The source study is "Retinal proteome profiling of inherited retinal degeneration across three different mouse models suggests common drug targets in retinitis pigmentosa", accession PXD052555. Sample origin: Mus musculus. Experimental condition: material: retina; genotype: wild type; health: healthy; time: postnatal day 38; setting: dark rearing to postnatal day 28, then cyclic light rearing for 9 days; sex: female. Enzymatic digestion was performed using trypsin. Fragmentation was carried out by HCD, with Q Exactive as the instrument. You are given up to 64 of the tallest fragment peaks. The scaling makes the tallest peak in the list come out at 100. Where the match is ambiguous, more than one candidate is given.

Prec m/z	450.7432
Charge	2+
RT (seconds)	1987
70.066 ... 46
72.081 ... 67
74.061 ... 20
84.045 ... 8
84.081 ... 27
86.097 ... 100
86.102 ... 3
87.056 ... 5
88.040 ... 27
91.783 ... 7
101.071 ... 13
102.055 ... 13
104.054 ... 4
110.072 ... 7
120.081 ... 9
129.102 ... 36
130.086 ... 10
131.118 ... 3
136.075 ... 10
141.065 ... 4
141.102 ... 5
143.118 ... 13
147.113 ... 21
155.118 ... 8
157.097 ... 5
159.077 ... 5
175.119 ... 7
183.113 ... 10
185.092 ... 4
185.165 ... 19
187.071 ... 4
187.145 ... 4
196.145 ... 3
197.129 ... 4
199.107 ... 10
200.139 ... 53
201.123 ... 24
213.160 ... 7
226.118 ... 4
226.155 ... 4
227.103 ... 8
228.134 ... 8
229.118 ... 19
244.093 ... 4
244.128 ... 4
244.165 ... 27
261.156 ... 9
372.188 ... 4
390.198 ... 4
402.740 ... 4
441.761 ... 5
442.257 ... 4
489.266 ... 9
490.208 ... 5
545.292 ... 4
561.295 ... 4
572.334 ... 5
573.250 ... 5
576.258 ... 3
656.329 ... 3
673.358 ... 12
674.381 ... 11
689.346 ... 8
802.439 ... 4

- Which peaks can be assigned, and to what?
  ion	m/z
y(1)	147.113
y(2)	244.165
y(5)	545.292
b(2)	228.134
y(1)-18	129.102
y(1)-17	130.086
y(2)-18	226.155
y(6)-17	656.329
a(1)	87.056
a(2)	200.139
internal VP	197.129
internal QD	244.093
immonium P	70.066
immonium V	72.081
immonium Q-17	84.045
immonium K-17	84.081
immonium L/I	86.097
immonium D	88.040
immonium Q	101.071

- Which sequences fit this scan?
  - NIQDSVPK (prob. 95%)

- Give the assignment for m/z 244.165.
  The peak at m/z 244.165 comes from y(2), that is, the last 2 residues (PK), charge 1+.

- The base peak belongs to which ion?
  What appears at m/z 86.097 is immonium L/I, namely the immonium ion of leucine or isoleucine.

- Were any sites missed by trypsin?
  No, none.

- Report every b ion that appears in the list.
  b2.